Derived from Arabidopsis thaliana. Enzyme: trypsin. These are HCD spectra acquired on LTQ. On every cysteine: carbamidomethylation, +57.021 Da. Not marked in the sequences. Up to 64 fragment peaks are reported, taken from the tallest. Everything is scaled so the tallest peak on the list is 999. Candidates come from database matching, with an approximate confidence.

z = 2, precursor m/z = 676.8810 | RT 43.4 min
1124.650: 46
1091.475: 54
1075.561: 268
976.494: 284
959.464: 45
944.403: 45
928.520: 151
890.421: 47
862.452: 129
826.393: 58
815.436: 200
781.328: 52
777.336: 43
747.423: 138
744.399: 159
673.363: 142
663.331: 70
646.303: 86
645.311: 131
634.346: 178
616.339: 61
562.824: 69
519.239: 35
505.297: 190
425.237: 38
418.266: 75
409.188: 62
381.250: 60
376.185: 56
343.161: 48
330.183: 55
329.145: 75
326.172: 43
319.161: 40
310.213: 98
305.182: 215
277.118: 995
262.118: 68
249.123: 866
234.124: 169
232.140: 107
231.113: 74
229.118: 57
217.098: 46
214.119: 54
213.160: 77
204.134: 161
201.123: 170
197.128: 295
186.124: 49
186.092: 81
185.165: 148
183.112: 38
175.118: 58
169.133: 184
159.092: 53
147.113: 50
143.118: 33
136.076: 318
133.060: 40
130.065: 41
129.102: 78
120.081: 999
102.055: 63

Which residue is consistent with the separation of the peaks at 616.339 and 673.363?
For a gap of 57.024, the match is glycine (G), with residue mass 57.021.

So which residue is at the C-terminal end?
The residue is arginine (R).

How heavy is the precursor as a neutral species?
1351.747 Da, calculated as (m/z − 1.00728) × 2.

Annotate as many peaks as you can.
175.118: y1 +R, 232.140: y2 +G, 616.339: y6, 673.363: y7 +G, 744.399: y8 +A, 815.436: y9 +A, 928.520: y10 +I, 1124.650: y12 +PV, 562.824: y12++, 229.118: b2 +DI, 326.172: b3 +P, 425.237: b4 +V, 505.297: y11-H2O++, 201.123: a2

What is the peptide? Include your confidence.
DIPVIAAGGIVDGR
Assignment confidence: confident
Other candidates: n/a
Likely co-fragmented peptide: FEVNDLESLTGK, 2+, precursor 676.34. Ions: 147.113: y1, 204.134: y2, 277.118: b2, 305.182: y3, 376.185: b3, 418.266: y4, 747.423: y7, 862.452: y8, 976.494: y9, 1075.561: y10